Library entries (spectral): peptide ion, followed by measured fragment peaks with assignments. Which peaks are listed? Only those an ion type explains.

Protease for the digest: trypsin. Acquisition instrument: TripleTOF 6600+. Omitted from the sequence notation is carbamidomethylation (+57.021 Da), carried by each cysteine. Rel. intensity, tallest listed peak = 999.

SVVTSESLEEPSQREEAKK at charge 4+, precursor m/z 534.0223
m/z 102.054 (207) (imm E)
m/z 129.101 (152) (y1-H2O)
m/z 147.111 (97) (y1)
m/z 159.113 (999) (a2)
m/z 173.128 (255) (VT-CO internal)
m/z 187.106 (528) (b2)
m/z 189.086 (97) (TS internal)
m/z 201.124 (241) (VT internal)
m/z 217.083 (55) (SE internal)
m/z 231.099 (64) (EE-CO internal)
m/z 259.092 (78) (EE internal)
m/z 286.178 (179) (b3)
m/z 369.212 (62) (b4-H2O)
m/z 387.224 (124) (b4)
m/z 456.250 (69) (b5-H2O)
m/z 459.211 (55) (ESLE internal)
m/z 585.295 (138) (b6-H2O)
m/z 592.308 (165) (y10-H2O(2+))
m/z 601.312 (700) (y10(2+))
m/z 603.293 (83) (b6)
m/z 656.830 (261) (y11-H2O(2+))
m/z 672.322 (275) (b7-H2O)
m/z 690.322 (237) (b7)
m/z 713.365 (55) (y12-H2O(2+))
m/z 765.892 (482) (y13(2+))
m/z 785.406 (55) (b8-H2O)
m/z 915.457 (41) (y16-H2O(2+))
m/z 932.458 (83) (b9)
m/z 1055.535 (41) (y9-NH3)
m/z 1072.572 (905) (y9)
m/z 1330.660 (961) (y11)
m/z 1443.746 (280) (y12)
m/z 1659.826 (70) (y14)
m/z 1728.818 (97) (y15-H2O)
m/z 1746.853 (589) (y15)
m/z 1847.895 (206) (y16)
P(correct): 99%